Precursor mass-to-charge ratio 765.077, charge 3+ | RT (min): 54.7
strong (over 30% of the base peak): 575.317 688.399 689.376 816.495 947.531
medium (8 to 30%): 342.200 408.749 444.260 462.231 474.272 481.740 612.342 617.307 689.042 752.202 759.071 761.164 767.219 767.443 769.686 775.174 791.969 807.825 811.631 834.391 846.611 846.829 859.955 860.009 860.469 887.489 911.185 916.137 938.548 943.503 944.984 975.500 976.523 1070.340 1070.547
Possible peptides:
  LDLAGRDLTDYLMKILTERG	90%
Modified residues: none; Molecular formula: C100H169N27O32S; Calculated monoisotopic mass: 2292.2148 Da; Intensity explained: 62%; Bond coverage: 9 of 19; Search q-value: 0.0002; Measured neutral mass: 2292.209 Da; Stretches of unproven order: L1-D2, A4-D10, T17-G20
Annotation: y4 (462.231); y5 (575.317); y6 (688.399); y7 (816.495); y7^2 (408.749); y8 (947.531); y8^2 (474.272); y10^2 (612.342); y17^2 (976.523); y18^3 (689.042); b3 (342.200); b10 (1070.547); b11^2 (617.307); b15^2 (859.955); prec-18^3 (759.071); y18^3 isotope (689.376)

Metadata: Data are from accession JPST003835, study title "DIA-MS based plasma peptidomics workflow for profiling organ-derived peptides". The sample was obtained from Mus musculus. No protease digestion was performed before the peptides were measured. The instrument used was timsTOF HT.